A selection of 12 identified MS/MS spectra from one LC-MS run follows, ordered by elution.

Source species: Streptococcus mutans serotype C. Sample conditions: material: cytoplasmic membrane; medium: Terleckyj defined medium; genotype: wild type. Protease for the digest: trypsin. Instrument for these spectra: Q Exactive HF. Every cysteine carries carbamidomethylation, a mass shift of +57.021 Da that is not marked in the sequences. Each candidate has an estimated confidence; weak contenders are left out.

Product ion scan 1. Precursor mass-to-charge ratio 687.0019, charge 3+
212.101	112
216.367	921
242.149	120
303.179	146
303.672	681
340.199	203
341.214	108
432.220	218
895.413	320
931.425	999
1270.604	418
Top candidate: VGIAVDSM[Oxidation]PNKPWTDEQR
Certainty: 0.90
Matched intensity: 62%; Protein match: DNA-directed RNA polymerase subunit beta' (rpoC, Q8DS47); Measured neutral mass: 2057.984 Da
Interpreted peaks:
212.101	112	internal-PN
216.367	921	unassigned
242.149	120	internal-GIA
303.179	146	y2
303.672	681	unassigned
340.199	203	internal-PNK
341.214	108	b4
432.220	218	y3
895.413	320	y15²⁺
931.425	999	y7
1270.604	418	y10

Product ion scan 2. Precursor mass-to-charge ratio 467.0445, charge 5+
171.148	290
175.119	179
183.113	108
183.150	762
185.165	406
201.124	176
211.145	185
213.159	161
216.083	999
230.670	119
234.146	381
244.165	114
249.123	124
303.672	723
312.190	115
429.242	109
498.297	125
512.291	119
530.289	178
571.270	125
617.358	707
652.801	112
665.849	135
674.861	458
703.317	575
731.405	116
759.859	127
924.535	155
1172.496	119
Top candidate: FKLVEVPITYHDRPEGSESK
Certainty: 0.90
Matched intensity: 27%; Measured neutral mass: 2330.186 Da
Interpreted peaks:
171.148	290	unassigned
175.119	179	unassigned
183.113	108	unassigned
183.150	762	unassigned
185.165	406	unassigned
201.124	176	unassigned
211.145	185	unassigned
213.159	161	unassigned
216.083	999	unassigned
230.670	119	unassigned
234.146	381	y2
244.165	114	unassigned
249.123	124	unassigned
303.672	723	unassigned
312.190	115	internal-PIT
429.242	109	unassigned
498.297	125	unassigned
512.291	119	unassigned
530.289	178	unassigned
571.270	125	y10²⁺
617.358	707	b5
652.801	112	y11²⁺
665.849	135	unassigned
674.861	458	unassigned
703.317	575	y12²⁺
731.405	116	unassigned
759.859	127	y13²⁺
924.535	155	unassigned
1172.496	119	unassigned

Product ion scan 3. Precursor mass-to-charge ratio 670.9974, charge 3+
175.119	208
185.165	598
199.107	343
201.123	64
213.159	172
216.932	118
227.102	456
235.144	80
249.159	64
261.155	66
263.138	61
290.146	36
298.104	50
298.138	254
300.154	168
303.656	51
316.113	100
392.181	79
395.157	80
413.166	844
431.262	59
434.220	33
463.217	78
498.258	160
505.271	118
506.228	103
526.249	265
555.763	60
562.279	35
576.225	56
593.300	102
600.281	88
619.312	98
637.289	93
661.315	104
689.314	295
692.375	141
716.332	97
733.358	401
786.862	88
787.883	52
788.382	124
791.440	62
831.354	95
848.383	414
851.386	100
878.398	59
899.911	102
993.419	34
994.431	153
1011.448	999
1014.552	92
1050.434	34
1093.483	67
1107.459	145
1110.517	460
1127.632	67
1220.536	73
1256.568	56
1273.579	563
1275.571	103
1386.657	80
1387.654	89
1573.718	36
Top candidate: VLPEADIYVYDNNSKDR
Certainty: 0.99
Matched intensity: 81%; Measured neutral mass: 2009.970 Da
Interpreted peaks:
175.119	208	y1
185.165	598	a2
199.107	343	internal-PE-CO
201.123	64	unassigned
213.159	172	b2
216.932	118	unassigned
227.102	456	internal-PE
235.144	80	internal-YV-CO
249.159	64	unassigned
261.155	66	unassigned
263.138	61	internal-YV
290.146	36	y2
298.104	50	internal-EAD-H2O
298.138	254	internal-PEA
300.154	168	internal-ADI
303.656	51	unassigned
316.113	100	internal-EAD
392.181	79	internal-DIY
395.157	80	unassigned
413.166	844	internal-PEAD
431.262	59	unassigned
434.220	33	unassigned
463.217	78	internal-ADIY
498.258	160	unassigned
505.271	118	y4
506.228	103	y8²⁺
526.249	265	internal-PEADI
555.763	60	y9²⁺
562.279	35	unassigned
576.225	56	unassigned
593.300	102	unassigned
600.281	88	y15³⁺
619.312	98	y5
637.289	93	y10²⁺
661.315	104	unassigned
689.314	295	internal-PEADIY
692.375	141	unassigned
716.332	97	y6-NH3
733.358	401	y6
786.862	88	y13²⁺
787.883	52	unassigned
788.382	124	unassigned
791.440	62	unassigned
831.354	95	y7-NH3
848.383	414	y7
851.386	100	y14²⁺
878.398	59	unassigned
899.911	102	y15²⁺
993.419	34	unassigned
994.431	153	y8-NH3
1011.448	999	y8
1014.552	92	unassigned
1050.434	34	unassigned
1093.483	67	y9-NH3
1107.459	145	unassigned
1110.517	460	y9
1127.632	67	unassigned
1220.536	73	unassigned
1256.568	56	y10-NH3
1273.579	563	y10
1275.571	103	unassigned
1386.657	80	y11
1387.654	89	y11 M+1
1573.718	36	unassigned

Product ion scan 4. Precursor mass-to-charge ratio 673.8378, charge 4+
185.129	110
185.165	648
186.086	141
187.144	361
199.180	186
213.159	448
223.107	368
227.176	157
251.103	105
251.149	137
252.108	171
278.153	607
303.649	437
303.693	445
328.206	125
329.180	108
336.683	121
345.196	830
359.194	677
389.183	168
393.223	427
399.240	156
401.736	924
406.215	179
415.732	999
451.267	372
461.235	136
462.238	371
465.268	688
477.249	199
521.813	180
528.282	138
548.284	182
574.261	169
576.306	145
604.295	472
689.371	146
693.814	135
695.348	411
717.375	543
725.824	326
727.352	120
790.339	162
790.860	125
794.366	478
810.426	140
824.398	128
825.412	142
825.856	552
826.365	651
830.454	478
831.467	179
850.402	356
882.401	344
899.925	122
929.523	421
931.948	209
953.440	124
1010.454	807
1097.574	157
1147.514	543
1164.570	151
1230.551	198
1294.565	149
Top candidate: SKNHHLIVLAEGVM[Oxidation]HGEEFAAQMK
Certainty: 0.99
Matched intensity: 63%; Protein match: ATP-dependent 6-phosphofructokinase (pfkA, Q8DTX6); Measured neutral mass: 2691.322 Da
Interpreted peaks:
185.129	110	internal-LA
185.165	648	internal-IV-CO
186.086	141	unassigned
187.144	361	unassigned
199.180	186	internal-LI-CO
213.159	448	internal-IV
223.107	368	unassigned
227.176	157	internal-LI
251.103	105	unassigned
251.149	137	internal-HL
252.108	171	internal-NH
278.153	607	y2
303.649	437	unassigned
303.693	445	unassigned
328.206	125	unassigned
329.180	108	unassigned
336.683	121	unassigned
345.196	830	unassigned
359.194	677	b6²⁺
389.183	168	y3-NH3
393.223	427	unassigned
399.240	156	unassigned
401.736	924	unassigned
406.215	179	y3
415.732	999	b7²⁺
451.267	372	unassigned
461.235	136	unassigned
462.238	371	unassigned
465.268	688	b8²⁺
477.249	199	y4
521.813	180	b9²⁺
528.282	138	unassigned
548.284	182	y5
574.261	169	y10²⁺
576.306	145	unassigned
604.295	472	b5
689.371	146	unassigned
693.814	135	unassigned
695.348	411	y6
717.375	543	b6
725.824	326	y13²⁺
727.352	120	unassigned
790.339	162	y14²⁺
790.860	125	unassigned
794.366	478	unassigned
810.426	140	unassigned
824.398	128	y7
825.412	142	unassigned
825.856	552	y15²⁺
826.365	651	y15²⁺ M+1
830.454	478	b7
831.467	179	unassigned
850.402	356	y16-CH4SO²⁺
882.401	344	y16²⁺
899.925	122	unassigned
929.523	421	b8
931.948	209	y17²⁺
953.440	124	y8
1010.454	807	y9
1097.574	157	unassigned
1147.514	543	y10
1164.570	151	unassigned
1230.551	198	y11-CH4SO
1294.565	149	y11

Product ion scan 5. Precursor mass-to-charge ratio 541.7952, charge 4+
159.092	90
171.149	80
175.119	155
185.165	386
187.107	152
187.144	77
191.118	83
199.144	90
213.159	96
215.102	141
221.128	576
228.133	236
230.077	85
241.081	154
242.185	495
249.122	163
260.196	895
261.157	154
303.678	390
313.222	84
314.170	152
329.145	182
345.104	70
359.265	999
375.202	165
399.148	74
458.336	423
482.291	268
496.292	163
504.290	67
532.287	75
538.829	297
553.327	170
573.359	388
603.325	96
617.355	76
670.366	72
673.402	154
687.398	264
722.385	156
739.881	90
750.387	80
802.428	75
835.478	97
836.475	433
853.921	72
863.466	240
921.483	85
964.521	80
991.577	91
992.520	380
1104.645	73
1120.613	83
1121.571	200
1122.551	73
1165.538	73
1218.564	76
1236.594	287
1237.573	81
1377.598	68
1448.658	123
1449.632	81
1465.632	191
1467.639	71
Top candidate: IKAFLDRFIEEDNDVVIK
Certainty: 0.99
Matched intensity: 38%; Protein match: Protein translocase subunit SecA (secA, Q8DSF0); Measured neutral mass: 2163.152 Da
Interpreted peaks:
159.092	90	unassigned
171.149	80	unassigned
175.119	155	unassigned
185.165	386	unassigned
187.107	152	unassigned
187.144	77	unassigned
191.118	83	unassigned
199.144	90	unassigned
213.159	96	unassigned
215.102	141	unassigned
221.128	576	unassigned
228.133	236	unassigned
230.077	85	unassigned
241.081	154	unassigned
242.185	495	b2
249.122	163	unassigned
260.196	895	y2
261.157	154	unassigned
303.678	390	unassigned
313.222	84	b3
314.170	152	internal-DVV
329.145	182	internal-NDV
345.104	70	internal-DND
359.265	999	y3
375.202	165	unassigned
399.148	74	unassigned
458.336	423	y4
482.291	268	unassigned
496.292	163	b8²⁺
504.290	67	unassigned
532.287	75	internal-FLDR
538.829	297	unassigned
553.327	170	unassigned
573.359	388	y5
603.325	96	unassigned
617.355	76	b10²⁺
670.366	72	y6-NH3
673.402	154	unassigned
687.398	264	y6
722.385	156	unassigned
739.881	90	unassigned
750.387	80	unassigned
802.428	75	y7
835.478	97	unassigned
836.475	433	unassigned
853.921	72	b14²⁺
863.466	240	unassigned
921.483	85	unassigned
964.521	80	unassigned
991.577	91	b8
992.520	380	unassigned
1104.645	73	b9
1120.613	83	unassigned
1121.571	200	unassigned
1122.551	73	unassigned
1165.538	73	unassigned
1218.564	76	unassigned
1236.594	287	unassigned
1237.573	81	unassigned
1377.598	68	unassigned
1448.658	123	unassigned
1449.632	81	unassigned
1465.632	191	unassigned
1467.639	71	unassigned

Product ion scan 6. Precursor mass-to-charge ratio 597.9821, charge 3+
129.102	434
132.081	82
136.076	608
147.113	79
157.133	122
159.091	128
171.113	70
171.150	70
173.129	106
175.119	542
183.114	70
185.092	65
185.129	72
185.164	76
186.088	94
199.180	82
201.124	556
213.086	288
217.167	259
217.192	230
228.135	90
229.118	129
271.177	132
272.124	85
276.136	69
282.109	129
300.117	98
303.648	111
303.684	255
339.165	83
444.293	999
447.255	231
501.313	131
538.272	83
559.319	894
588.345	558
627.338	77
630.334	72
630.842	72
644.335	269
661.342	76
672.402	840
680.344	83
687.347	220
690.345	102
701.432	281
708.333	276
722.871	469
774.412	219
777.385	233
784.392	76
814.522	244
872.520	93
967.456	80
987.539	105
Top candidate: YLM[Oxidation]GVGAPDSLIDGVIR
Certainty: 0.90
Matched intensity: 44%; Protein match: Queuine tRNA-ribosyltransferase (tgt, Q8DVZ3); Measured neutral mass: 1790.924 Da
Interpreted peaks:
129.102	434	unassigned
132.081	82	unassigned
136.076	608	Y immonium
147.113	79	unassigned
157.133	122	unassigned
159.091	128	unassigned
171.113	70	unassigned
171.150	70	unassigned
173.129	106	unassigned
175.119	542	y1
183.114	70	unassigned
185.092	65	unassigned
185.129	72	unassigned
185.164	76	unassigned
186.088	94	unassigned
199.180	82	unassigned
201.124	556	unassigned
213.086	288	unassigned
217.167	259	unassigned
217.192	230	unassigned
228.135	90	internal-VGA
229.118	129	unassigned
271.177	132	y2-NH3
272.124	85	internal-DGV
276.136	69	unassigned
282.109	129	internal-PDS-H2O
300.117	98	internal-PDS
303.648	111	unassigned
303.684	255	unassigned
339.165	83	unassigned
444.293	999	y4
447.255	231	unassigned
501.313	131	unassigned
538.272	83	unassigned
559.319	894	y5
588.345	558	unassigned
627.338	77	unassigned
630.334	72	unassigned
630.842	72	unassigned
644.335	269	b7-CH4SO
661.342	76	unassigned
672.402	840	y6
680.344	83	a7
687.347	220	unassigned
690.345	102	unassigned
701.432	281	unassigned
708.333	276	b7
722.871	469	unassigned
774.412	219	unassigned
777.385	233	unassigned
784.392	76	unassigned
814.522	244	unassigned
872.520	93	y8
967.456	80	unassigned
987.539	105	y9

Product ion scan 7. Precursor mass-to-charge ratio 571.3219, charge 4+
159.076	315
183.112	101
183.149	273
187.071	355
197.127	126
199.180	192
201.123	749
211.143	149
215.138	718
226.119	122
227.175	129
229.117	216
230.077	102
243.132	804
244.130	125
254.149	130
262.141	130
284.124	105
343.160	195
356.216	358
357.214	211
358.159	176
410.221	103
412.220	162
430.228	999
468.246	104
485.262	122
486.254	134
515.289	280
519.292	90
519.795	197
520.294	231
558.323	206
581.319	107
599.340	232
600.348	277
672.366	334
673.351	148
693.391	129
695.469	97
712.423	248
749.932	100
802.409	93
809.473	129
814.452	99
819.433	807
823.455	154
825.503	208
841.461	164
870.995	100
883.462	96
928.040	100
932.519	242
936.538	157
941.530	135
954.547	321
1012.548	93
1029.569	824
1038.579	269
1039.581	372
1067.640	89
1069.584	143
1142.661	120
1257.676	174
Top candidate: ADIELLEIKDIPIFNKPADK
Certainty: 0.99
Matched intensity: 69%; Protein match: NAD(P)H-dependent oxidoreductase (IGS65_002800, A0AAX1K3X4); Measured neutral mass: 2281.258 Da
Interpreted peaks:
159.076	315	a2
183.112	101	unassigned
183.149	273	internal-IP-CO
187.071	355	b2
197.127	126	unassigned
199.180	192	internal-LL-CO
201.123	749	internal-DI-CO
211.143	149	internal-IP
215.138	718	internal-IE-CO
226.119	122	unassigned
227.175	129	internal-LL
229.117	216	internal-DI
230.077	102	unassigned
243.132	804	internal-IE
244.130	125	y2-H2O
254.149	130	unassigned
262.141	130	y2
284.124	105	internal-PAD
343.160	195	unassigned
356.216	358	internal-IEL
357.214	211	internal-IKD
358.159	176	internal-DIE
410.221	103	y7²⁺
412.220	162	y4-H2O
430.228	999	y4
468.246	104	unassigned
485.262	122	internal-ELLE
486.254	134	internal-EIKD
515.289	280	y9²⁺
519.292	90	unassigned
519.795	197	unassigned
520.294	231	unassigned
558.323	206	y5
581.319	107	unassigned
599.340	232	unassigned
600.348	277	internal-PIFNK
672.366	334	y6
673.351	148	unassigned
693.391	129	y12²⁺
695.469	97	unassigned
712.423	248	unassigned
749.932	100	y13²⁺
802.409	93	y7-NH3
809.473	129	unassigned
814.452	99	y14²⁺
819.433	807	y7
823.455	154	unassigned
825.503	208	unassigned
841.461	164	unassigned
870.995	100	y15²⁺
883.462	96	unassigned
928.040	100	unassigned
932.519	242	y8
936.538	157	unassigned
941.530	135	unassigned
954.547	321	unassigned
1012.548	93	y9-NH3
1029.569	824	y9
1038.579	269	unassigned
1039.581	372	unassigned
1067.640	89	unassigned
1069.584	143	unassigned
1142.661	120	y10
1257.676	174	y11

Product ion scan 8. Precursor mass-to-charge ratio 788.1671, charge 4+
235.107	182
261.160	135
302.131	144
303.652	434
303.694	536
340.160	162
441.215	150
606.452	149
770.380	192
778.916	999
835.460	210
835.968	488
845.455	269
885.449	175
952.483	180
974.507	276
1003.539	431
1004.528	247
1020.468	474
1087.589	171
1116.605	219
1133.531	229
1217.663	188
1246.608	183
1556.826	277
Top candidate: SAGFDNISIDLIYALPNQTITDVKENVAK
Certainty: 0.90
Matched intensity: 50%; Protein match: Heme chaperone HemW (IGS65_001555, A0AAX1K3C8); Measured neutral mass: 3148.639 Da
Interpreted peaks:
235.107	182	internal-YA
261.160	135	unassigned
302.131	144	unassigned
303.652	434	unassigned
303.694	536	unassigned
340.160	162	internal-PNQ
441.215	150	unassigned
606.452	149	unassigned
770.380	192	unassigned
778.916	999	y14²⁺
835.460	210	y15²⁺
835.968	488	unassigned
845.455	269	unassigned
885.449	175	unassigned
952.483	180	unassigned
974.507	276	unassigned
1003.539	431	y9
1004.528	247	unassigned
1020.468	474	b10
1087.589	171	unassigned
1116.605	219	y10
1133.531	229	b11
1217.663	188	y11
1246.608	183	b12
1556.826	277	y14

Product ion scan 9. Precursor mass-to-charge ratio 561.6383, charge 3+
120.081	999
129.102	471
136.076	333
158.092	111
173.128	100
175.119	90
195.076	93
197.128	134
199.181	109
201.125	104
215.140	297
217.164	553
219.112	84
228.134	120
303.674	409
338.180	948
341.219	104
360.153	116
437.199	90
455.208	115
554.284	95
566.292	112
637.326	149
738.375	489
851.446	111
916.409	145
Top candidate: EIETVFLLTALDYR
Certainty: 0.90
Matched intensity: 59%; Protein match: Phosphopantetheine adenylyltransferase (coaD, Q8DVH2); Measured neutral mass: 1681.893 Da
Interpreted peaks:
120.081	999	F immonium
129.102	471	unassigned
136.076	333	Y immonium
158.092	111	y1-NH3
173.128	100	unassigned
175.119	90	y1
195.076	93	unassigned
197.128	134	unassigned
199.181	109	unassigned
201.125	104	unassigned
215.140	297	a2
217.164	553	unassigned
219.112	84	unassigned
228.134	120	unassigned
303.674	409	unassigned
338.180	948	y2
341.219	104	unassigned
360.153	116	unassigned
437.199	90	unassigned
455.208	115	b4-H2O
554.284	95	b5-H2O
566.292	112	y4
637.326	149	y5
738.375	489	y6
851.446	111	y7
916.409	145	unassigned

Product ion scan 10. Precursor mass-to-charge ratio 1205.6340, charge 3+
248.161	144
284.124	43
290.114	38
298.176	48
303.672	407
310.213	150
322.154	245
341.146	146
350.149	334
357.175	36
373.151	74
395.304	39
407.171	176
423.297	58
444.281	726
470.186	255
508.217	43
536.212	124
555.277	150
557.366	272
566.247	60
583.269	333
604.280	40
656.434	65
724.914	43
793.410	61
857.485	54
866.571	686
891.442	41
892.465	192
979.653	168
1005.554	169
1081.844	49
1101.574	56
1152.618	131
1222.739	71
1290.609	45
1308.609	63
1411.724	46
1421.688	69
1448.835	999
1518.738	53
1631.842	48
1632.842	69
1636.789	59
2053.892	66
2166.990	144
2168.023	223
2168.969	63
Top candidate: YWGEPIPIIHWEDGTSTALPENELPLVLPVTK
Certainty: 0.90
Matched intensity: 69%; Protein match: Leucine--tRNA ligase (leuS, Q8DS85); Measured neutral mass: 3613.880 Da
Interpreted peaks:
248.161	144	y2
284.124	43	internal-GEP
290.114	38	unassigned
298.176	48	internal-PVT
303.672	407	unassigned
310.213	150	internal-PLV
322.154	245	a2
341.146	146	internal-PEN
350.149	334	b2
357.175	36	internal-NEL
373.151	74	internal-WGE
395.304	39	unassigned
407.171	176	b3
423.297	58	internal-LPLV
444.281	726	y4
470.186	255	internal-PENE
508.217	43	a4
536.212	124	b4
555.277	150	unassigned
557.366	272	y5
566.247	60	unassigned
583.269	333	internal-PENEL
604.280	40	unassigned
656.434	65	y6
724.914	43	y13²⁺
793.410	61	unassigned
857.485	54	unassigned
866.571	686	y8
891.442	41	unassigned
892.465	192	unassigned
979.653	168	y9
1005.554	169	unassigned
1081.844	49	unassigned
1101.574	56	unassigned
1152.618	131	unassigned
1222.739	71	y11
1290.609	45	unassigned
1308.609	63	unassigned
1411.724	46	unassigned
1421.688	69	unassigned
1448.835	999	y13
1518.738	53	unassigned
1631.842	48	unassigned
1632.842	69	unassigned
1636.789	59	b13
2053.892	66	unassigned
2166.990	144	unassigned
2168.023	223	unassigned
2168.969	63	unassigned

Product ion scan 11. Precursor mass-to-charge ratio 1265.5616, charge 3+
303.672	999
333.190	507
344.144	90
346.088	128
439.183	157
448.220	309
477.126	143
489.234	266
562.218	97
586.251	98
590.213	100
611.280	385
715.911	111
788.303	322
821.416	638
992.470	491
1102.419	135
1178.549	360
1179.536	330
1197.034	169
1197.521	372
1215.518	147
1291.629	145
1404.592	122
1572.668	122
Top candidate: MDDDLQPLSVAGCPPDEFSDEGQLWGNPIYDWK
Certainty: 0.90
Matched intensity: 61%; Protein match: 4-alpha-glucanotransferase (malQ, A0AAX1K2T7); Measured neutral mass: 3793.663 Da
Interpreted peaks:
303.672	999	unassigned
333.190	507	y2
344.144	90	internal-DDL
346.088	128	internal-DDD
439.183	157	internal-PPDE
448.220	309	y3
477.126	143	b4
489.234	266	internal-PIYD
562.218	97	a5
586.251	98	internal-PPDEF
590.213	100	b5
611.280	385	y4
715.911	111	unassigned
788.303	322	unassigned
821.416	638	y6
992.470	491	y8
1102.419	135	unassigned
1178.549	360	y9
1179.536	330	unassigned
1197.034	169	y20²⁺
1197.521	372	unassigned
1215.518	147	unassigned
1291.629	145	y10
1404.592	122	unassigned
1572.668	122	unassigned

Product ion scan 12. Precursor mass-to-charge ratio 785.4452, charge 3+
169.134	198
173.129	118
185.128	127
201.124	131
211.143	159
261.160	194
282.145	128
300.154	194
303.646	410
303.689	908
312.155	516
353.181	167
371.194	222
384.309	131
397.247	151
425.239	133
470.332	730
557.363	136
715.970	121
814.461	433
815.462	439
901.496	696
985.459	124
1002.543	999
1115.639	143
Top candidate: EGLAIFLAPVDLLTSEQSPLLK
Certainty: 0.90
Matched intensity: 68%; Protein match: Class I SAM-dependent methyltransferase (IGS65_008745, A0AAX1K2T6); Measured neutral mass: 2353.314 Da
Interpreted peaks:
169.134	198	unassigned
173.129	118	unassigned
185.128	127	internal-LA
201.124	131	unassigned
211.143	159	internal-PL
261.160	194	internal-IF
282.145	128	b3-H2O
300.154	194	b3
303.646	410	unassigned
303.689	908	unassigned
312.155	516	internal-PVD
353.181	167	b4-H2O
371.194	222	b4
384.309	131	unassigned
397.247	151	unassigned
425.239	133	internal-PVDL
470.332	730	y4
557.363	136	y5
715.970	121	unassigned
814.461	433	y7
815.462	439	b8
901.496	696	y8
985.459	124	unassigned
1002.543	999	y9
1115.639	143	unassigned